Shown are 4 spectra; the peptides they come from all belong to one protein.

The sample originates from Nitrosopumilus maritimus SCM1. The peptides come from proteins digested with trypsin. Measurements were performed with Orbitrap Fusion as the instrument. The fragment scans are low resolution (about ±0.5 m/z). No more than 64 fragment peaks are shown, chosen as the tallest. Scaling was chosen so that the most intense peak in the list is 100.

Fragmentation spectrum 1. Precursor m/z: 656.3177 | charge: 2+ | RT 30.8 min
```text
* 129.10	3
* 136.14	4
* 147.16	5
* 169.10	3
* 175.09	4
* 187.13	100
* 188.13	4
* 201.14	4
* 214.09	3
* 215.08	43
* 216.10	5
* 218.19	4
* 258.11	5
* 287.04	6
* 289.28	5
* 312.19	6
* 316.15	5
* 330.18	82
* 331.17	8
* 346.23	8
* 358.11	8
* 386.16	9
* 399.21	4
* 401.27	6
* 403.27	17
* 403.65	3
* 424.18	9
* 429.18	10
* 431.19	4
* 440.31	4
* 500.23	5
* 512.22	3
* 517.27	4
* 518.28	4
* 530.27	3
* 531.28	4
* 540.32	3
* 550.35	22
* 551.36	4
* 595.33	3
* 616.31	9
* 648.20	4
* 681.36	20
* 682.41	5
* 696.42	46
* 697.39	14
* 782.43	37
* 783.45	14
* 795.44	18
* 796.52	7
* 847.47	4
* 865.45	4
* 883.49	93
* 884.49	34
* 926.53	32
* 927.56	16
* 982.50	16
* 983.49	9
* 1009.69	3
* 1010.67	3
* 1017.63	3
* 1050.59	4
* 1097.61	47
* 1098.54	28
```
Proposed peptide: DVDVTTMFGGAAK
Match confidence: confident, 99%
Interpreted peaks: 129.10 -> y1-H2O | 147.16 -> y1 | 187.13 -> a2 | 201.14 -> y2-NH3 | 215.08 -> b2 | 218.19 -> y2 | 289.28 -> y3 | 312.19 -> b3-H2O | 330.18 -> b3 | 346.23 -> y4 | 386.16 -> y5-NH3 | 401.27 -> a4 | 403.27 -> y5 | 429.18 -> b4 | 512.22 -> b5-H2O | 530.27 -> b5 | 550.35 -> y6 | 551.36 -> y6 iso1 | 681.36 -> y7 | 682.41 -> y7 iso1 | 782.43 -> y8 | 783.45 -> y8 iso1 | 865.45 -> y9-H2O | 883.49 -> y9 | 884.49 -> y9 iso1 | 982.50 -> y10 | 983.49 -> y10 iso1 | 1097.61 -> y11 | 1098.54 -> y11 iso1

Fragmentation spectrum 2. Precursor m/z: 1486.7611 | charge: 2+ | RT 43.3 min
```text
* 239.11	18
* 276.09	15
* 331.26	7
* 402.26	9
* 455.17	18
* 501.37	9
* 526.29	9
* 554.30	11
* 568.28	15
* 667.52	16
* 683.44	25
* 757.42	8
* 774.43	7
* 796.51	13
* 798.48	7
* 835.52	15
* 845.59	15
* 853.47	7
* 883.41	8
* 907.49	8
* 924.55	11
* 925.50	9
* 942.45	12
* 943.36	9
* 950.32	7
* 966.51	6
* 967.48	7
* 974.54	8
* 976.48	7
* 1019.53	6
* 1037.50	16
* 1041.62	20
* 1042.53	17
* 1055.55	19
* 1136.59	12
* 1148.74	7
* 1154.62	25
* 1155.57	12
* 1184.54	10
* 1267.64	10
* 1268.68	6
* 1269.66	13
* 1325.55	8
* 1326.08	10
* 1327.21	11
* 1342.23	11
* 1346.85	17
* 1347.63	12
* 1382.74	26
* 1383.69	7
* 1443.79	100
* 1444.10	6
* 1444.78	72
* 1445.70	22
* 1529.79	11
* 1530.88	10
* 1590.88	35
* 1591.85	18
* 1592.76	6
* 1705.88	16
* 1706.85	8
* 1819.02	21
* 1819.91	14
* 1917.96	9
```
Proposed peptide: IPIEDVESTAVLDFPPTSSEGTADVAALK
Match confidence: confident, 99%
Interpreted peaks: 331.26 -> y3 | 402.26 -> y4 | 501.37 -> y5 | 568.28 -> b5 | 667.52 -> b6 | 796.51 -> b7 | 845.59 -> y9 | 853.47 -> y17++ | 883.41 -> b8 | 966.51 -> b9-H2O | 967.48 -> b9-NH3 | 974.54 -> y10 | 1037.50 -> b10-H2O | 1055.55 -> b10 | 1136.59 -> b11-H2O | 1148.74 -> y12 | 1154.62 -> b11 | 1155.57 -> b11 iso1 | 1267.64 -> b12 | 1268.68 -> b12 iso1 | 1325.55 -> y26++ | 1346.85 -> y14 | 1382.74 -> b13 | 1383.69 -> b13 iso1 | 1443.79 -> y15 | 1529.79 -> b14 | 1530.88 -> b14 iso1 | 1590.88 -> y16 | 1591.85 -> y16 iso1 | 1705.88 -> y17 | 1706.85 -> y17 iso1 | 1819.02 -> y18 | 1819.91 -> y18 iso1 | 1917.96 -> y19

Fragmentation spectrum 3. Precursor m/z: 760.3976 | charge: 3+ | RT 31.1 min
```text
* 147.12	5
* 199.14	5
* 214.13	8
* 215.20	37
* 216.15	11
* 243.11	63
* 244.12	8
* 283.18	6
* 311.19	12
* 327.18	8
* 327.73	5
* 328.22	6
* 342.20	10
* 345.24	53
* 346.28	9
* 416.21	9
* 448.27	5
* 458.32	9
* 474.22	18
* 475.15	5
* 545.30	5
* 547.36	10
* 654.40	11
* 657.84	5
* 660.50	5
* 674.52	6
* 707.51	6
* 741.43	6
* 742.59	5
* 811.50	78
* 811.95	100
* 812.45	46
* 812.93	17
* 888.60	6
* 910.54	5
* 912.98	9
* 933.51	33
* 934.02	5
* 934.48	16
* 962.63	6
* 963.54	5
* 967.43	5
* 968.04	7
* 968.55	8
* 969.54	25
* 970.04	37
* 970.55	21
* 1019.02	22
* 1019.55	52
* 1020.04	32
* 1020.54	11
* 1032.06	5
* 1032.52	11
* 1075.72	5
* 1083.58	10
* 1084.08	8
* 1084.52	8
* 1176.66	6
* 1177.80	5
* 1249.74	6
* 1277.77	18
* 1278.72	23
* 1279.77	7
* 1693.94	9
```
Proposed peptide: IEVNSDPRPGYYFSPVIPTK
Match confidence: confident, 99%
Interpreted peaks: 147.12 -> y1 | 215.20 -> a2 | 243.11 -> b2 | 327.18 -> y3-H2O | 327.73 -> y6++ | 342.20 -> b3 | 345.24 -> y3 | 458.32 -> y4 | 654.40 -> y6 | 741.43 -> y7 | 811.50 -> y14++ | 888.60 -> y8 | 968.04 -> b17++ | 969.54 -> y17++ | 1019.02 -> y18++ | 1083.58 -> y19++

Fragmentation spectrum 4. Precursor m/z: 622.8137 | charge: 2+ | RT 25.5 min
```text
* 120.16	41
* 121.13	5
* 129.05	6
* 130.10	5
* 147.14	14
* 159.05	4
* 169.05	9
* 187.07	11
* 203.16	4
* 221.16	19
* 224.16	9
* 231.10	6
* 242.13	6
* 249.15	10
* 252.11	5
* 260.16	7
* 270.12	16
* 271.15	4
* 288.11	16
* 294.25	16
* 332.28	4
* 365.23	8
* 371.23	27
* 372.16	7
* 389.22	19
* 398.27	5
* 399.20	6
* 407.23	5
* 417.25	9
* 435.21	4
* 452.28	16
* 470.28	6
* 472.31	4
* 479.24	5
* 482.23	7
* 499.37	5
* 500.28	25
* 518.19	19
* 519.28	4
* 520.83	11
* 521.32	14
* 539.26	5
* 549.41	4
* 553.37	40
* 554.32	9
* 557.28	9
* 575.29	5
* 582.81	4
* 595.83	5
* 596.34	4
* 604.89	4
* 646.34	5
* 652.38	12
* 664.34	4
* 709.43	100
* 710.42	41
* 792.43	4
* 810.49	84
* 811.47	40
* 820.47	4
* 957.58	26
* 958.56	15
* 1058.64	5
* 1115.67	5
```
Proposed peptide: EGTFTGVTSAFK
Match confidence: confident, 99%
Interpreted peaks: 120.16 -> imm(F) | 129.05 -> y1-H2O | 147.14 -> y1 | 159.05 -> a2 | 169.05 -> b2-H2O | 187.07 -> b2 | 260.16 -> a3 | 270.12 -> b3-H2O | 288.11 -> b3 | 294.25 -> y2 | 365.23 -> y3 | 407.23 -> a4 | 417.25 -> b4-H2O | 452.28 -> y4 | 479.24 -> y9++ | 518.19 -> b5-H2O | 520.83 -> y10-H2O++ | 553.37 -> y5 | 554.32 -> y5 iso1 | 575.29 -> b6-H2O | 652.38 -> y6 | 664.34 -> a7 | 709.43 -> y7 | 710.42 -> y7 iso1 | 792.43 -> y8-H2O | 810.49 -> y8 | 811.47 -> y8 iso1 | 957.58 -> y9 | 958.56 -> y9 iso1 | 1058.64 -> y10 | 1115.67 -> y11

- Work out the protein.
  Uncharacterized protein (Nmar_1651, A9A1N2).

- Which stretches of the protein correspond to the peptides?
  EGTFTGVTSAFK (83-94), DVDVTTMFGGAAK (95-107), IEVNSDPRPGYYFSPVIPTK (109-128), IPIEDVESTAVLDFPPTSSEGTADVAALK (149-177).

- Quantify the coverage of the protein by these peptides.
  Residue count: 74 covered of 230 total (32%).